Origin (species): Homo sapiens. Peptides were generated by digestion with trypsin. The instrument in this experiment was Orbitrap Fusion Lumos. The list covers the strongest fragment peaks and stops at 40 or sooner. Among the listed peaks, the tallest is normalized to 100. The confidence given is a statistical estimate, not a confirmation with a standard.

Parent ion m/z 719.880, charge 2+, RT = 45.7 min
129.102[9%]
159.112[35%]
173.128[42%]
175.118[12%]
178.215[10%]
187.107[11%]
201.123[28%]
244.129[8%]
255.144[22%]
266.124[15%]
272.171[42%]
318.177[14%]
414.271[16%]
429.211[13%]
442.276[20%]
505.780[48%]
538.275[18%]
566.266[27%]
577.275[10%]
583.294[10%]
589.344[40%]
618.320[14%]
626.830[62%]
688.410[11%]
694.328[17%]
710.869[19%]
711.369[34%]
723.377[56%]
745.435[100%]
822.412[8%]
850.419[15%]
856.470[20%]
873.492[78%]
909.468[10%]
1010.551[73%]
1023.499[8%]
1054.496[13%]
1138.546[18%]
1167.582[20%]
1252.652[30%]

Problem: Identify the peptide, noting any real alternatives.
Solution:
  SVGGQHQGVFGLPR, probability 99%

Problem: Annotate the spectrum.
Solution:
175.12 → y1
272.17 → y2
442.28 → y4
589.34 → y5
688.41 → y6
745.44 → y7
873.49 → y8
1010.55 → y9
505.78 → y9++
1252.65 → y12
626.83 → y12++
187.11 → b2
244.13 → b3
429.21 → b5
566.27 → b6
694.33 → b7
850.42 → b9
1054.50 → b11
1167.58 → b12
255.14 → y2-NH3
856.47 → y8-NH3
618.32 → y12-NH3++
159.11 → a2
538.28 → a6
710.87 → precursor-H2O++
711.37 → precursor-NH3++
266.12 → int QH

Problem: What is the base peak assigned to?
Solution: The peak at m/z 745.435 is y7: the last 7 residues (GVFGLPR), charge 1+.

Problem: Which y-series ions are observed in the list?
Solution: y1, y2, y4, y5, y6, y7, y8, y9 and y12.

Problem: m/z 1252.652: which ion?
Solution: The ion at m/z 1252.652 is y12, corresponding to the last 12 residues (GGQHQGVFGLPR), charge 1+.

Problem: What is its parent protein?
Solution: Palmitoyl-protein thioesterase 1 (PPT1, P50897), residues 138 to 151.